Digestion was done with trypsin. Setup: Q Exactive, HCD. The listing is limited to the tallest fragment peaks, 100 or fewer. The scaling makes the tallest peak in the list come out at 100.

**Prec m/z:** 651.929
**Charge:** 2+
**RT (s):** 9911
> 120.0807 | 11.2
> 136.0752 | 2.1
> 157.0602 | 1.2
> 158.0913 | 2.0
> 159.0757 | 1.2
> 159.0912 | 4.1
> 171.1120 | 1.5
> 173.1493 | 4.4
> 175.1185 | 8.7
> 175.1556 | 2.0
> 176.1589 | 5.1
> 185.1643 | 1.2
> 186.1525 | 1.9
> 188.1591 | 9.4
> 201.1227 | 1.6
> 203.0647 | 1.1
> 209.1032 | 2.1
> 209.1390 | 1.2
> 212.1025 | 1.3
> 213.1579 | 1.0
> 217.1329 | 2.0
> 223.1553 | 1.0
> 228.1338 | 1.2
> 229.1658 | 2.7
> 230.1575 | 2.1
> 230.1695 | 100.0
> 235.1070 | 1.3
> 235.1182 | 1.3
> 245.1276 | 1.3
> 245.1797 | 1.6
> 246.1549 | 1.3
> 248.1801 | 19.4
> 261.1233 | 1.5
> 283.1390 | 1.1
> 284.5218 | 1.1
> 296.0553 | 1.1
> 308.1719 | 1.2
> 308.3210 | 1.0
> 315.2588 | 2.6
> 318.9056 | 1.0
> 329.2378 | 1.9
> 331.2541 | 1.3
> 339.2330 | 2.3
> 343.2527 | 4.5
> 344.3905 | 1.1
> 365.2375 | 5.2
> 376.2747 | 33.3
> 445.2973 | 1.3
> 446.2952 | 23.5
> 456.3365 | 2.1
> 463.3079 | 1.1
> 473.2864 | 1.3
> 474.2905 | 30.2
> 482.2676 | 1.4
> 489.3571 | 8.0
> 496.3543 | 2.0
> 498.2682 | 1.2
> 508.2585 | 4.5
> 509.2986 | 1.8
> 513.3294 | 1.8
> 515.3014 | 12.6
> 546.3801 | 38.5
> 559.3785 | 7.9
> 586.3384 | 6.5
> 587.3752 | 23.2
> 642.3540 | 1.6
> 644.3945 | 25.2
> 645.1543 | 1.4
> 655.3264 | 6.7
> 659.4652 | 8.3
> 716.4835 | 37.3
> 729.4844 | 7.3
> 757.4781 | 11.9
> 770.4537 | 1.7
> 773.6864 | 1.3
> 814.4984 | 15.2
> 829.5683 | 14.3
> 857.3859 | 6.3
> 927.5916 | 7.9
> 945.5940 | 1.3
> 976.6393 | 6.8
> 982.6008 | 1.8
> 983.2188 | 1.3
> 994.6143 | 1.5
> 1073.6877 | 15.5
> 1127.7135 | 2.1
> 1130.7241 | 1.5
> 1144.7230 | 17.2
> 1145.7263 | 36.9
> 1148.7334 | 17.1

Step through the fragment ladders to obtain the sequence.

A precursor at m/z 651.929 with charge 2+ means a neutral mass of 1301.843 Da.

The y ions, taken from the C-terminus, build up from water plus a proton (19.018):
y1 376.2747: +357.2569 = K(+229.16)
y2 489.3571: +113.0824 = L/I
y3 546.3801: +57.0230 = G
y4 659.4652: +113.0851 = L/I
y5 716.4835: +57.0183 = G
y6 829.5683: +113.0848 = L/I
y7 976.6393: +147.0710 = F
Spacing between the final y ion and MH+: 326.21 = P with the terminal +229.16

We read the b series from the N-terminus, starting from a proton (1.007):
b2 474.2905: +473.2832 = a gap that may be F + P, or L/I + M, after taking off the terminal +229.16 (this step gives no order)
b3 587.3752: +113.0847 = L/I
b4 644.3945: +57.0193 = G
b5 757.4781: +113.0836 = L/I
b6 814.4984: +57.0203 = G
b7 927.5916: +113.0932 = L/I
MH+ minus water minus the last b ion: 357.25 = K(+229.16)

The matching peptide is [TMT6plex]-PFLGIGLK[TMT6plex]; 1301.848 Da is its calculated mass. Note that the steps do not separate L from I.

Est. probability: 99%
Fragment annotation:
120.0807: immonium F
171.1120: int LG
228.1338: int GIG
230.1695: tag ion
376.2747: y1
446.2952: a2
474.2905: b2
489.3571: y2
546.3801: y3
559.3785: a3
587.3752: b3
644.3945: b4
659.4652: y4
716.4835: y5
729.4844: a5
757.4781: b5
814.4984: b6
829.5683: y6
927.5916: b7
976.6393: y7